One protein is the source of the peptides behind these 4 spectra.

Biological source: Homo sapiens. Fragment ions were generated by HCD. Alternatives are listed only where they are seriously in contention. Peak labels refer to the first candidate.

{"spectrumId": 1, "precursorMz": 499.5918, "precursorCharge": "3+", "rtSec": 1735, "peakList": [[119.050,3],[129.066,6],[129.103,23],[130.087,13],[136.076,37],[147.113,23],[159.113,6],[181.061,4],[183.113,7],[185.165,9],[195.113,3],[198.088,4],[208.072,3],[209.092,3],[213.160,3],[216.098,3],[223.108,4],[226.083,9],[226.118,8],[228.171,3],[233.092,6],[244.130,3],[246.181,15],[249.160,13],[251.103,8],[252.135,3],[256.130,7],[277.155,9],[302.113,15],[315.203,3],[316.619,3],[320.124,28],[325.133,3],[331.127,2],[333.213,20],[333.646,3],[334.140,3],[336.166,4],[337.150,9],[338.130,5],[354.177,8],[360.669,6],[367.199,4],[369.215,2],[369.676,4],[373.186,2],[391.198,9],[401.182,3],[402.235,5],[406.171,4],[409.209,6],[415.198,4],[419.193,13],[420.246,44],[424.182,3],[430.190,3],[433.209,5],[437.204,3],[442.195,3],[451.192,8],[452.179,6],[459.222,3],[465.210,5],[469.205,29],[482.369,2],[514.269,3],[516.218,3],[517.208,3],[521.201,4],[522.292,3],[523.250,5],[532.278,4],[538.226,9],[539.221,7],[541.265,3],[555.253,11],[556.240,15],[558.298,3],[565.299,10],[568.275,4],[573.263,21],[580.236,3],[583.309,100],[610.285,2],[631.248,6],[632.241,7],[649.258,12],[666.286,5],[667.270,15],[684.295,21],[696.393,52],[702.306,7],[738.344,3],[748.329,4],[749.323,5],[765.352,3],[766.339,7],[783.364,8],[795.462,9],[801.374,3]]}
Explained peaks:
147.113: y1+ +K
246.181: y2+ +V
333.213: y3+ +S
420.246: y4+ +S
583.309: y5+ +Y
696.393: y6+ +I
795.462: y7+ +V
702.306: b6+
801.374: b7+ +V
129.103: y1-H2O+
130.087: y1-NH3+
228.171: y2-H2O+
315.203: y3-H2O+
402.235: y4-H2O+
565.299: y5-H2O+
226.083: b2-H2O+
354.177: b3-H2O+
469.205: b4-H2O+
556.240: b5-H2O+
684.295: b6-H2O+
783.364: b7-H2O+
216.098: a2+
185.165: int. VI-CO
213.160: int. VI
223.108: int. YS-CO
233.092: int. YS-H2O
244.130: int. KD
249.160: int. IY-CO
251.103: int. YS
277.155: int. IY
331.127: int. DSQ
437.204: int. YSSV
459.222: int. KDSQ
136.076: Imm-Y
ID: ENKDSQVIYSSVK (0.99)

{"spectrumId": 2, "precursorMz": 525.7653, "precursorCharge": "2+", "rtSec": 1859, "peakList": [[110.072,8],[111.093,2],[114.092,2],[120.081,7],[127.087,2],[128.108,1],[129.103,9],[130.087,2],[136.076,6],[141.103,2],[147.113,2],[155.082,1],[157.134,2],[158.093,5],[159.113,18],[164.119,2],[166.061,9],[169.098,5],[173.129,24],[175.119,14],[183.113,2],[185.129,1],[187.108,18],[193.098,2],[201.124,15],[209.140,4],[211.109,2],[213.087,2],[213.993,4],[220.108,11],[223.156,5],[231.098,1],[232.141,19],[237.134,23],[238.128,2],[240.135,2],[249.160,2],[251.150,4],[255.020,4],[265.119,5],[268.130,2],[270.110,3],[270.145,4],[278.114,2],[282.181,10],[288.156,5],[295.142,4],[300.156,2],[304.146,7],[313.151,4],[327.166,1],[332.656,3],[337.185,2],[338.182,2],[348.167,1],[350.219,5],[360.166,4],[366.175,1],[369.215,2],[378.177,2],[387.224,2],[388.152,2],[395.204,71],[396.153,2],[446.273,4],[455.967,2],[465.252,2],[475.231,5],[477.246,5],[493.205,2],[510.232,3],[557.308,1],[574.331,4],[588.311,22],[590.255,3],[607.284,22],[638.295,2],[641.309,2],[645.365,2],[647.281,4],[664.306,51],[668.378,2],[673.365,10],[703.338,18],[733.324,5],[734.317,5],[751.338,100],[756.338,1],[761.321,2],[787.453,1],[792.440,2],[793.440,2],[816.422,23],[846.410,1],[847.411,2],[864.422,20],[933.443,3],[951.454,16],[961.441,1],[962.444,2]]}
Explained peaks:
175.119: y1+ +R
338.182: y2+ +Y
395.204: y3+ +G
510.232: y4+ +D
607.284: y5+ +P
304.146: y5++
664.306: y6+ +G
332.656: y6++
751.338: y7+ +S
864.422: y8+ +I
951.454: y9+ +S
187.108: b2+ +VS
387.224: b4+ +IS
158.093: y1-NH3+
378.177: y3-NH3+
493.205: y4-NH3+
590.255: y5-NH3+
295.142: y5-H2O++
647.281: y6-NH3+
733.324: y7-H2O+
734.317: y7-NH3+
846.410: y8-H2O+
933.443: y9-H2O+
169.098: b2-H2O+
282.181: b3-H2O+
369.215: b4-H2O+
159.113: a2+
127.087: int. GP-CO
155.082: int. GP
173.129: int. SI-CO
183.113: int. SI-H2O
201.124: int. SI
213.087: int. PD
270.110: int. GPD
270.145: int. SIS-H2O
288.156: int. SIS
136.076: Imm-Y
ID: VSISGPDGYR (0.99)

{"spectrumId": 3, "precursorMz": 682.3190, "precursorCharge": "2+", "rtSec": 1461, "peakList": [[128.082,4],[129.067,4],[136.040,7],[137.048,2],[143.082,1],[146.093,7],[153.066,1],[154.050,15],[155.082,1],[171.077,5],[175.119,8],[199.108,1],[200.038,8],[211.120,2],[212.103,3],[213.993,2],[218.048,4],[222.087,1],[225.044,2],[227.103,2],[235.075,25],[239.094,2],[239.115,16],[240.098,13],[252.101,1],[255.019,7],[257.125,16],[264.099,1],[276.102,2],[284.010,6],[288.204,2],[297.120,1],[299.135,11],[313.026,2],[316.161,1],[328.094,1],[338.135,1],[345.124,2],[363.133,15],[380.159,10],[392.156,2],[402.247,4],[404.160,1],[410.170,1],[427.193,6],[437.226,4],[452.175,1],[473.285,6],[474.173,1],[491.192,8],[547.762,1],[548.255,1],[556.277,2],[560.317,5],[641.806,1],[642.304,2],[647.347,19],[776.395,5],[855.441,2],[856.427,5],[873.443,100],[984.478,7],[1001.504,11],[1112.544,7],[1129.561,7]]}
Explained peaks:
175.119: y1+ +R
288.204: y2+ +I
402.247: y3+ +N
473.285: y4+ +A
560.317: y5+ +S
647.347: y6+ +S
776.395: y7+ +E
873.443: y8+ +P
437.226: y8++
1001.504: y9+ +Q
1129.561: y10+ +Q
235.075: b2+ +SM[Oxidation]
363.133: b3+ +Q
491.192: b4+ +Q
855.441: y8-H2O+
984.478: y9-NH3+
1112.544: y10-NH3+
556.277: y10-H2O++
171.077: b2-CH4SO+
299.135: b3-CH4SO+
345.124: b3-H2O+
427.193: b4-CH4SO+
199.108: int. PE-CO
227.103: int. PE
257.125: int. QQ
276.102: int. M[Oxidation]Q
404.160: int. M[Oxidation]QQ
ID: SM[Oxidation]QQPESSANIR (0.99)

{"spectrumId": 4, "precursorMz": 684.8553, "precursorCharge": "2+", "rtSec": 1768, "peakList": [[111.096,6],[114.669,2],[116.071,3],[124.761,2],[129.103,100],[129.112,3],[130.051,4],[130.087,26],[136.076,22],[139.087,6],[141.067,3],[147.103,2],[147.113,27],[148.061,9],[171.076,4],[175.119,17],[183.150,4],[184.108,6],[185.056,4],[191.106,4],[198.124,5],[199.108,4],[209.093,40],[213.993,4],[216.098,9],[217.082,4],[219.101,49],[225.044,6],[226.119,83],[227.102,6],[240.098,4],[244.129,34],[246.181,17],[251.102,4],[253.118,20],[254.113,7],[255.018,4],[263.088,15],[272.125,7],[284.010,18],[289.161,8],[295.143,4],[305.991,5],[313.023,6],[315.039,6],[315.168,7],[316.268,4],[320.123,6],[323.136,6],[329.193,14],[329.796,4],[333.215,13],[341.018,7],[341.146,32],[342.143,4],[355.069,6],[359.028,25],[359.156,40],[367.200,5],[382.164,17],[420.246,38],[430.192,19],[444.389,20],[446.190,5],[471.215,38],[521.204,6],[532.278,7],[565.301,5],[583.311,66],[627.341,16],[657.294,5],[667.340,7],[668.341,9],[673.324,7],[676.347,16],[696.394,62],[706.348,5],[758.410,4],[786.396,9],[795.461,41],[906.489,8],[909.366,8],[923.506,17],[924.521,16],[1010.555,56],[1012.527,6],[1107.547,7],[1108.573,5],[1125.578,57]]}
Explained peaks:
147.113: y1+ +K
246.181: y2+ +V
333.215: y3+ +S
420.246: y4+ +S
583.311: y5+ +Y
696.394: y6+ +I
795.461: y7+ +V
1010.555: y9+ +SQ
1125.578: y10+ +D
627.341: y11++ +K
244.129: b2+ +N[Deamidated]K
359.156: b3+ +D
446.190: b4+ +S
673.324: b6+ +QV
786.396: b7+ +I
129.103: y1-H2O+
130.087: y1-NH3+
565.301: y5-H2O+
906.489: y8-NH3+
226.119: b2-H2O+
227.102: b2-NH3+
341.146: b3-H2O+
758.410: a7+
676.347: precursor-NH3++
216.098: int. SQ
251.102: int. YS
315.168: int. SQV
430.192: int. DSQV
136.076: Imm-Y
ID: N[Deamidated]KDSQVIYSSVK (0.99)

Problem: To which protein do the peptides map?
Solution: Fc receptor-like protein 2 (FCRL2, Q96LA5).

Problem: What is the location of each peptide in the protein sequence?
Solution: VSISGPDGYR (384-393), SMQQPESSANIR (479-490), ENKDSQVIYSSVK (494-506), NKDSQVIYSSVK (495-506).

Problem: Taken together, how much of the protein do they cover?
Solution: They cover 7% of the protein, 35 of its 508 residues.